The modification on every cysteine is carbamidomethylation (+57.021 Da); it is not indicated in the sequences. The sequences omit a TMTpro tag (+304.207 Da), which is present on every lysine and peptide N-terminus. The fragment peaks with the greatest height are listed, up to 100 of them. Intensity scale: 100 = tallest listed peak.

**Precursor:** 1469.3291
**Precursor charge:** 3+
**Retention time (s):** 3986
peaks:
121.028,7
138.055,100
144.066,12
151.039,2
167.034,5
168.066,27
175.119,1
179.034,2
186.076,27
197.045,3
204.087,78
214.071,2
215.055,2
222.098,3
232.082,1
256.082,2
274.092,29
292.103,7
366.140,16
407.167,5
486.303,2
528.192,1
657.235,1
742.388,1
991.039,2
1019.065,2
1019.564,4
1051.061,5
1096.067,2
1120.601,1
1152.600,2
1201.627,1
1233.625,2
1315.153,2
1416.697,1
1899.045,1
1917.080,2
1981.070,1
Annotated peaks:
175.119  y1
486.303  y4
1152.600  b8
138.055  oxonium HexNAc fragment
144.066  oxonium HexNAc fragment
168.066  oxonium HexNAc-2H2O
186.076  oxonium HexNAc-H2O
204.087  oxonium HexNAc
366.140  oxonium HexHexNAc
528.192  oxonium Hex2HexNAc
1051.061  Y1++
1233.625  Y3++
Best hit: M(+15.99)IENGSLSFLPTLR plus an N-glycan near 2508 Da; its composition is open, 90%
Measured neutral mass: 4404.965 Da

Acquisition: Origin (species): Homo sapiens. The sample: material: aortic valve leaflet; extract: guanidine HCl extract, glycopeptide enriched (HILIC-Z); multiplexed groups: control valve, noncalcified and calcified regions of diseased valve, pooled reference. Proteolysis: trypsin. Acquisition: HCD on Orbitrap Ascend.